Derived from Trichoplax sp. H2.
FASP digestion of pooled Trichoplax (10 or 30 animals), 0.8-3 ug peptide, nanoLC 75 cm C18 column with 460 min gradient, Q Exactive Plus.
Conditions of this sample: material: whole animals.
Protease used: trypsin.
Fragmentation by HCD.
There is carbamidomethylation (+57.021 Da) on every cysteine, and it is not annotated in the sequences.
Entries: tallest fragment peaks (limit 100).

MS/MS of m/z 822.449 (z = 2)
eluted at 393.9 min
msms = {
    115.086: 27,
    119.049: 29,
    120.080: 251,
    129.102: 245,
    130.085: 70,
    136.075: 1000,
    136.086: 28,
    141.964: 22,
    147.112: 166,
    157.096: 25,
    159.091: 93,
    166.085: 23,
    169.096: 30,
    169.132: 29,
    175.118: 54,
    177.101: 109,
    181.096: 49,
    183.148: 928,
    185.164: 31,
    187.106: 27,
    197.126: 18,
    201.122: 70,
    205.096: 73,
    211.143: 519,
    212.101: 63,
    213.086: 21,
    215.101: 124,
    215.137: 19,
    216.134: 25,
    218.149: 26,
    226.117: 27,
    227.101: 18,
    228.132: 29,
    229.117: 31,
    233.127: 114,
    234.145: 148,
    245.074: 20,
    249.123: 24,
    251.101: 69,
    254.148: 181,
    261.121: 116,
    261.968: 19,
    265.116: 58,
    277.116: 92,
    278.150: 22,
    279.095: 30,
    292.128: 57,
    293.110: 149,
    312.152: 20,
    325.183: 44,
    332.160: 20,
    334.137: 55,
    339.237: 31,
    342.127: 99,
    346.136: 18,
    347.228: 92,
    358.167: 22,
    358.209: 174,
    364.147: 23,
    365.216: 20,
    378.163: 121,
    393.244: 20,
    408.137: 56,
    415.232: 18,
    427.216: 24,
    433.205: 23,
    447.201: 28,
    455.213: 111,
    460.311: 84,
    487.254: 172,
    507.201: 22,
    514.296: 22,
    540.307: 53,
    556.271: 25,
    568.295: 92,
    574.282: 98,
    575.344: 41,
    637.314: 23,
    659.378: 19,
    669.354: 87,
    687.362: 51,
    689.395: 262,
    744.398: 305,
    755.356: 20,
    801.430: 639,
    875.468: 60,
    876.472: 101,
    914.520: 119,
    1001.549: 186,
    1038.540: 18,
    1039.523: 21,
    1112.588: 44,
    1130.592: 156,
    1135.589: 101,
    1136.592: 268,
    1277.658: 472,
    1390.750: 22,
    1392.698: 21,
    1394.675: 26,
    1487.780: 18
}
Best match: GVPIFESLPEDIISK, probability 99%
Modified residues: none
Explained intensity: 41%
Bonds covered: 12 of 14
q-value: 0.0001
Annotation:
| m/z | ion |
|---|---|
| 120.080 | immonium F |
| 129.102 | a2 |
| 130.085 | y1-NH3 |
| 147.112 | y1 |
| 157.096 | b2 |
| 216.134 | y2-H2O |
| 234.145 | y2 |
| 254.148 | b3 |
| 342.127 | internal PED |
| 346.136 | internal FES-H2O |
| 347.228 | y3 |
| 358.209 | internal PIF |
| 364.147 | internal FES |
| 427.216 | internal ESLP |
| 455.213 | internal LPED |
| 460.311 | y4 |
| 487.254 | internal PIFE |
| 514.296 | b5 |
| 568.295 | internal PEDII |
| 574.282 | internal PIFES |
| 575.344 | y5 |
| 687.362 | y6-NH3 |
| 744.398 | y13²⁺ |
| 801.430 | y7 |
| 914.520 | y8 |
| 1001.549 | y9 |
| 1112.588 | y10-H2O |
| 1130.592 | y10 |
| 1277.658 | y11 |
| 1390.750 | y12 |
| 1487.780 | y13 |
Probably co-isolated: VDYEPYWPNLFAK [z=2] - b2 215.101, y2 218.149, y3 365.216, b3 378.163, y6 689.395, y7 875.468, y8 1038.540, y9 1135.589